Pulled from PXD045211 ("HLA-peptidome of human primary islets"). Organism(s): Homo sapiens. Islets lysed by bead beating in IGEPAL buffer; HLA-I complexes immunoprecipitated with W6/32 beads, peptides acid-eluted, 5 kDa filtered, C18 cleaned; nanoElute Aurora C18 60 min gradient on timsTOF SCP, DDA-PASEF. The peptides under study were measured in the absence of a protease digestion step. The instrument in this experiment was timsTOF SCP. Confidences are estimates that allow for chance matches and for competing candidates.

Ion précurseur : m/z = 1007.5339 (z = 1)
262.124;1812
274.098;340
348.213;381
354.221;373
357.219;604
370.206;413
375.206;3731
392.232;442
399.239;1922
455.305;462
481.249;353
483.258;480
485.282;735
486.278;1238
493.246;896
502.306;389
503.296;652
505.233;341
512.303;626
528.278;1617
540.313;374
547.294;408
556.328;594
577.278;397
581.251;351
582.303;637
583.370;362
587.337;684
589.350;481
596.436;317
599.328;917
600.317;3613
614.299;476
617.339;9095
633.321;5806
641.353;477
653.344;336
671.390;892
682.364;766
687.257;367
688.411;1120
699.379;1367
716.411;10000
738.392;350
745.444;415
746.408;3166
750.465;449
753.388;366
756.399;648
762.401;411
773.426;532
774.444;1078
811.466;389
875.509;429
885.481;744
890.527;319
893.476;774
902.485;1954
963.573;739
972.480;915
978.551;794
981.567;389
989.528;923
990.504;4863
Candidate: NFLKNVGES
Posterior probability: 99%
Other contenders: n/a
PTMs: none
Molecular formula: C44H70N12O15
Calculated mass: 1006.5084 Da
Error: +18.1 ppm
Explained intensity: 73%
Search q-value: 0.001
From protein: Sequestosome-1 (SQSTM1, Q13501)
Taxon: Homo sapiens
Observed mass: 1006.527 Da
Explained peaks: 262.124 is b2, 375.206 is b3, 399.239 is internal-KNVG, 455.305 is internal-LKNV, 485.282 is b4-H2O, 486.278 is b4-NH3, 503.296 is b4, 505.233 is y5, 589.350 is a5, 599.328 is b5-H2O, 600.317 is b5-NH3, 617.339 is b5, 633.321 is y6, 688.411 is a6, 699.379 is b6-NH3, 716.411 is b6, 745.444 is a7, 746.408 is y7, 756.399 is b7-NH3, 773.426 is b7, 885.481 is b8-NH3, 893.476 is y8, 902.485 is b8, 989.528 is parent-H2O, 990.504 is parent-NH3